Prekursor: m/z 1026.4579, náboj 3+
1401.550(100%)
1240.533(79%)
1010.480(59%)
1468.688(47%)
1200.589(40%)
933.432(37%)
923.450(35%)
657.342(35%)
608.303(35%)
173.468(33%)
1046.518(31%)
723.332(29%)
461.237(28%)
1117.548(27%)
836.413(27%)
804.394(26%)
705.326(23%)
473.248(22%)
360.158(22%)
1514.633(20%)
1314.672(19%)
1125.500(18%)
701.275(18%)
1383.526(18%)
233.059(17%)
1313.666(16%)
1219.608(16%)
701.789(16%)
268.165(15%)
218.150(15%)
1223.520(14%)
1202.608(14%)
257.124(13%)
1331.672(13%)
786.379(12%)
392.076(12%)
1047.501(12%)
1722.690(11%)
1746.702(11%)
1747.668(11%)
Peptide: AGQYDGLVELATIC[Carboxymethyl]ALC[Carboxymethyl]N[Deamidated]DSSLDFNEAK (confidence 99%)
Formula: C130H201N31O51S2 | Monoisotopic mass: 3076.3529 Da | Precursor error: -0.3 ppm | Explained intensity: 76% | Bonds covered: 18 of 27 | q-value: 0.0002 | Observed mass: 3076.352 Da | Residues the ladder does not order: A1-Q3, Y4-L7, T12-I13, C14-A15, N25-E26, A27-K28
Peaks accounted for: y(2) (218.15), int C[Carboxymethyl]A (233.06), b(3) (257.12), int C[Carboxymethyl]N[Deamidated]D (392.08), y(4) (461.24), y(5) (608.30), y(12)^2+ (701.28), b(7) (705.33), y(6) (723.33), b(8)-H2O (786.38), b(8) (804.39), y(7) (836.41), y(8) (923.45), b(9) (933.43), y(9) (1010.48), b(10) (1046.52), b(11) (1117.55), y(10) (1125.50), b(12)-H2O (1200.59), y(11)-NH3 (1223.52), y(11) (1240.53), b(13)-H2O (1313.67), b(13)-NH3 (1314.67), b(13) (1331.67), y(12)-H2O (1383.53), y(12) (1401.55), y(13) (1514.63), y(15) (1746.70)

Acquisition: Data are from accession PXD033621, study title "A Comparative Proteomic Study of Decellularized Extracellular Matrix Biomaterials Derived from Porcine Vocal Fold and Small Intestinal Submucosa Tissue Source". The sample is from Sus scrofa. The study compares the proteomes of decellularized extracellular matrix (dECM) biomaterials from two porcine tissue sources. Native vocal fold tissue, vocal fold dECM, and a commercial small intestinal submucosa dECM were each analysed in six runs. The peptides result from digestion with trypsin. Recorded on Orbitrap Fusion.